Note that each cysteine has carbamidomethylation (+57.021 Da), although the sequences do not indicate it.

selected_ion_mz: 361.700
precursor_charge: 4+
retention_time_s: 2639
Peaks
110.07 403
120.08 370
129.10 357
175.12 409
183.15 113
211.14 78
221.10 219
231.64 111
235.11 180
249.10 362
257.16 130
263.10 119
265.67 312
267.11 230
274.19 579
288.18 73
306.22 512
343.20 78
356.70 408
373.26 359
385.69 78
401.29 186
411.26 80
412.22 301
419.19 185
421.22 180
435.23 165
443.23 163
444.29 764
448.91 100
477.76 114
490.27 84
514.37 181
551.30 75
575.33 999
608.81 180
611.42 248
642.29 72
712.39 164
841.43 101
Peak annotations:
ion	m/z
imm(H)	110.07
imm(F)	120.08
y1	175.12
b2-NH3	211.14
int DF-CO	235.11
int EH-H2O	249.10
y2-NH3	257.16
int DF	263.10
int EH	267.11
y2	274.19
b3	343.20
y6 2+	356.70
y3	373.26
y7-H2O 2+	412.22
y7 2+	421.22
b7 2+	435.23
y4	444.29
y11 3+	448.91
y8 2+	477.76
b4	490.27
y9 2+	551.30
y5	575.33
y10 2+	608.81
y6	712.39
y7	841.43
Sequences that fit:
1) VKDFLEHMAVVR 99%
Modifications: none
Chemical formula: C65H106N18O17S
Backbone bonds with an ion: 11 of 11
Taxon: Homo sapiens
Precursor neutral mass: 1442.771 Da
Order taken from the database: none

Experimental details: Taxonomy: Homo sapiens. Fragment ions were generated by HCD.